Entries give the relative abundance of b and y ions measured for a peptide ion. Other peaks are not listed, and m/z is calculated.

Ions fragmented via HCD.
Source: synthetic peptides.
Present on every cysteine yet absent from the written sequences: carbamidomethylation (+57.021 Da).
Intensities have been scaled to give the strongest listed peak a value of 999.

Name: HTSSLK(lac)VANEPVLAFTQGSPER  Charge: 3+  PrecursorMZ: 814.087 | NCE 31
175.119 591 y1
239.114 133 b2
304.162 120 y2
363.693 372 b6(2+)
387.691 95 y7(2+)
401.214 523 y3
413.178 52 b4
413.227 268 b7(2+)
448.745 77 b8(2+)
526.262 60 b5
545.268 657 y5
553.285 104 y10(2+)
570.288 999 b10(2+)
618.815 62 b11(2+)
651.346 196 y12(2+)
668.349 252 b12(2+)
673.326 394 y6
715.867 69 y13(2+)
724.891 8 b13(2+)
726.378 466 b6
760.409 24 b14(2+)
774.374 427 y7
825.446 347 b7
896.484 258 b8
921.442 738 y8
948.497 55 b17(2+)
992.480 937 y9
1010.527 267 b9
1069.050 41 b20(2+)
1101.574 23 y20(2+)
1105.564 539 y10
1133.571 22 b21(2+)
1139.569 636 b10
1204.632 115 y11
1301.685 551 y12
1335.690 294 b12
1430.727 130 y13
1448.774 79 b13
1544.770 31 y14
1666.880 16 b15

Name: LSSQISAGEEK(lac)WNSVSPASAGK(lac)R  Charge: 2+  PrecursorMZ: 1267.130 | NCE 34
175.119 283 y1
201.123 104 b2
416.214 273 b4
432.257 209 y3
590.326 120 y5
758.416 933 y7
845.448 999 y8
944.516 208 y9
1002.474 94 b10
1031.548 380 y10
1145.591 553 y11
1331.670 609 y12
1531.786 216 y13
1660.829 113 y14
1846.893 214 y16

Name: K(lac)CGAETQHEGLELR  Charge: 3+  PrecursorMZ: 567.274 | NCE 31
175.119 403 y1
209.126 3 y3(2+)
288.203 720 y2
417.246 109 y3
418.175 273 b3
427.230 367 y7(2+)
530.330 99 y4
541.783 304 y9(2+)
585.746 81 b10(2+)
587.351 620 y5
606.304 86 y10(2+)
641.823 166 y11(2+)
670.334 999 y12(2+)
716.394 488 y6
853.453 447 y7
981.511 80 y8
1082.559 98 y9
1211.601 38 y10
1282.639 17 y11

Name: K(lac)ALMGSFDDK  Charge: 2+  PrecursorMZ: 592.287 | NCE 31
147.113 346 y1
262.140 382 y2
272.160 940 b2
306.137 2 y5(2+)
377.167 237 y3
385.245 999 b3
456.710 11 y8(2+)
516.285 76 b4
519.234 14 b9(2+)
524.235 189 y4
573.307 66 b5
611.267 87 y5
660.339 23 b6
668.289 752 y6
799.329 611 y7
807.407 11 b7
912.413 942 y8
922.434 14 b8
983.450 356 y9

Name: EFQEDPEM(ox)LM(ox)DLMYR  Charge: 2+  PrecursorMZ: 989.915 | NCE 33
175.119 761 y1
277.118 177 b2
338.182 519 y2
469.223 494 y3
582.307 791 y4
665.796 706 y10(2+)
697.334 579 y5
844.369 236 y6
957.453 221 y7
1104.489 197 y8
1330.584 999 y10
1445.611 296 y11
1574.654 218 y12

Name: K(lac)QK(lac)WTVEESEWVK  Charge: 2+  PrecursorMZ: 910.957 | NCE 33
147.113 830 y1
329.182 999 b2
529.298 591 b3
648.335 223 y5
777.378 225 y6
906.420 540 y7
1005.489 618 y8
1106.536 710 y9
1292.616 568 y10
1492.732 626 y11